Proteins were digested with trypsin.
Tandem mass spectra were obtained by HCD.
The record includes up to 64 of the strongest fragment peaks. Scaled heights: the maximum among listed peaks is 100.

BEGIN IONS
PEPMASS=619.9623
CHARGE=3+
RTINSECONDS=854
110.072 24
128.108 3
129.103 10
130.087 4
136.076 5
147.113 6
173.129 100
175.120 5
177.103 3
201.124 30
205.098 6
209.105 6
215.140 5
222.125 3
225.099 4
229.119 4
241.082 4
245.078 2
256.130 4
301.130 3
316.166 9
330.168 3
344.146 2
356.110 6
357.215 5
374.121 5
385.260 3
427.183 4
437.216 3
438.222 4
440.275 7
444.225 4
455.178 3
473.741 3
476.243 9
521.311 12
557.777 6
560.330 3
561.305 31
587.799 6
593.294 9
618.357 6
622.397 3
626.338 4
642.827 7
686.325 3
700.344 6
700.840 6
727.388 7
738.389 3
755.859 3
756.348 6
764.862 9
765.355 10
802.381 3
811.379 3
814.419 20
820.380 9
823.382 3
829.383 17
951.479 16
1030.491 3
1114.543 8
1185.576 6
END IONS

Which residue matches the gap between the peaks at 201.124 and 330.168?
With a residue mass of 129.043, glutamate (E) matches the gap of 129.044.

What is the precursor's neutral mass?
1856.865 Da; that is (m/z − 1.00728) times 3.

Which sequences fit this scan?
SLEEDVAYHTTGDHRK (confidence 0.99)

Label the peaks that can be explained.
- 147.113: y1
- 440.275: y3
- 814.419: y7
- 951.479: y8
- 476.243: y8(2+)
- 1114.543: y9
- 557.777: y9(2+)
- 1185.576: y10
- 593.294: y10(2+)
- 642.827: y11(2+)
- 700.344: y12(2+)
- 764.862: y13(2+)
- 829.383: y14(2+)
- 201.124: b2
- 330.168: b3
- 129.103: y1-H2O
- 130.087: y1-NH3
- 755.859: y13-H2O(2+)
- 756.348: y13-NH3(2+)
- 820.380: y14-H2O(2+)
- 173.129: a2
- 245.078: int ED
- 301.130: int YH
- 344.146: int EDV
- 356.110: int EED-H2O
- 374.121: int EED
- 110.072: H immonium
- 136.076: Y immonium
- 700.840: y12(2+) iso1

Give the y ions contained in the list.
y1, y3, y7, y8, y9, y10, y11, y12, y13 and y14.

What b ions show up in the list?
b2 and b3.

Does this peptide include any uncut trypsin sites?
The enzyme failed to cut after R15, giving a count of 1.